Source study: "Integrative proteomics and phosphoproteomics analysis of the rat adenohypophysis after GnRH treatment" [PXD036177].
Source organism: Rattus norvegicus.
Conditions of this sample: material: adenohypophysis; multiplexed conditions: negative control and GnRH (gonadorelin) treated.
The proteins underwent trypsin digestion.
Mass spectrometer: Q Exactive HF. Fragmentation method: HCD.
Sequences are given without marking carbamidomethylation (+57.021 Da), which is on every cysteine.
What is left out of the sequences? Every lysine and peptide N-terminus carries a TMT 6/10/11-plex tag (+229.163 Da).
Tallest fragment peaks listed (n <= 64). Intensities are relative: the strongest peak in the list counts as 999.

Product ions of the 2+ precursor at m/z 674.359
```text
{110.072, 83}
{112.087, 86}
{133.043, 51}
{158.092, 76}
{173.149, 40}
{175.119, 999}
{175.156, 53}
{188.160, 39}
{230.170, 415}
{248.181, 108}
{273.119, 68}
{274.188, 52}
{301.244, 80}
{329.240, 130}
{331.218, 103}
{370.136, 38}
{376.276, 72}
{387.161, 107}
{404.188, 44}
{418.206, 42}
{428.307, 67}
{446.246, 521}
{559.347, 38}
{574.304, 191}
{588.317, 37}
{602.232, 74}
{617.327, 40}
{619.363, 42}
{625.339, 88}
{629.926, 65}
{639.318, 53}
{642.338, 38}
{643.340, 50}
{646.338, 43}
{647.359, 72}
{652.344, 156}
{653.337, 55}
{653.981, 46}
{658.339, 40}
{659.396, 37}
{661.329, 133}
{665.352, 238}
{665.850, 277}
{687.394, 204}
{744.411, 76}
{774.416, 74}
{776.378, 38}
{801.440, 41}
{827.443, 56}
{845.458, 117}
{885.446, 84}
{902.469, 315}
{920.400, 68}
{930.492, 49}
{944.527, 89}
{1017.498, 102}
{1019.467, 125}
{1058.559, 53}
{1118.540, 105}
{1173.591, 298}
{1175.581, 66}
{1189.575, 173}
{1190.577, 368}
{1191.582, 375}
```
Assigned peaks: 175.119 [y1+]; 404.188 [y3+]; 661.329 [y6+]; 774.416 [y7+]; 902.469 [y8+]; 1017.498 [y9+]; 331.218 [b1+]; 446.246 [b2+]; 574.304 [b3+]; 687.394 [b4+]; 744.411 [b5+]; 845.458 [b6+]; 944.527 [b7+]; 1173.591 [b9+]; 158.092 [y1-NH3+]; 273.119 [y2-NH3+]; 387.161 [y3-NH3+]; 885.446 [y8-NH3+]; 827.443 [b6-H2O+]; 659.396 [a4+]; 665.352 [parent-H2O++]; 665.850 [parent-NH3++]; 112.087 [R-NH3 immonium]; 230.170 [cleaved tag]
Candidate sequences:
1. TN(deam)QIGTVNDR: 99%
Molecular formula: C52[13C]4H95N16[15N]O21 | Calculated monoisotopic mass: 1346.6993 Da | Matched intensity: 59% | Bond coverage: 8 of 9 | Precursor neutral mass: 1346.703 Da